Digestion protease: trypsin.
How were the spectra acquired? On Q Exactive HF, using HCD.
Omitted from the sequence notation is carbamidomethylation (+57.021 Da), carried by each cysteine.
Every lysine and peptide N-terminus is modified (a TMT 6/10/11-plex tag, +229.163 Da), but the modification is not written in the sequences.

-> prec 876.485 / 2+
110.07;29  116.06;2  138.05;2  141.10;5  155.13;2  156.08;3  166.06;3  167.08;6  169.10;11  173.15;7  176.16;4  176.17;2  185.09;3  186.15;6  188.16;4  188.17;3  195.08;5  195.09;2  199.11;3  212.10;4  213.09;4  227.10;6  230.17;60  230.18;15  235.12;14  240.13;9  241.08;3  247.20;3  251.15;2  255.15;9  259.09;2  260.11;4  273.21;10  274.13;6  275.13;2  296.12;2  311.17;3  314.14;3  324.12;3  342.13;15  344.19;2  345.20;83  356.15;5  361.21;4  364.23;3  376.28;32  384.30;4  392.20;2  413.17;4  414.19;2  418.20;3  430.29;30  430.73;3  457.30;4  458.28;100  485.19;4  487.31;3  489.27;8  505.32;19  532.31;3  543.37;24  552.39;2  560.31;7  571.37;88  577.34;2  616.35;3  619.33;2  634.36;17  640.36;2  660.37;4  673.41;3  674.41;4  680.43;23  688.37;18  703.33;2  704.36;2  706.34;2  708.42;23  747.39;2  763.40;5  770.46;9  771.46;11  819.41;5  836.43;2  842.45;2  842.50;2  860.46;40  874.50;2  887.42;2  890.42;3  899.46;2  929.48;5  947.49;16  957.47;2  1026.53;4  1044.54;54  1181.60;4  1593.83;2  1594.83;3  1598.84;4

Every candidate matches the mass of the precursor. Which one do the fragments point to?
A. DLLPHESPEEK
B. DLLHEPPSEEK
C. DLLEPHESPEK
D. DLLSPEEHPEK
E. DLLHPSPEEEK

Option E. Matched b and y ion counts: 8 for A, 9 for B, 6 for C, 6 for D and 13 for E.

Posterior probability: 0.99
Interpreted peaks: 110.07 is H immonium, 167.08 is int PS-H2O, 185.09 is int PS, 199.11 is int PE-CO, 227.10 is int PE, 230.17 is whole tag, 235.12 is int HP, 241.08 is int EE-H2O, 251.15 is int LH, 259.09 is int EE, 296.12 is int SPE-H2O, 314.14 is int SPE, 345.20 is b1, 356.15 is int PEE, 364.23 is int LLH, 376.28 is y1, 430.29 is a2, 430.73 is y5++, 458.28 is b2, 485.19 is int PEEE, 487.31 is y2-H2O, 505.32 is y2, 543.37 is a3, 571.37 is b3, 616.35 is y3-H2O, 634.36 is y3, 680.43 is a4, 708.42 is b4, 763.40 is y4, 842.45 is y5-H2O, 860.46 is y5, 874.50 is b6-H2O, 929.48 is y6-H2O, 947.49 is y6, 1026.53 is y7-H2O, 1044.54 is y7, 1181.60 is y8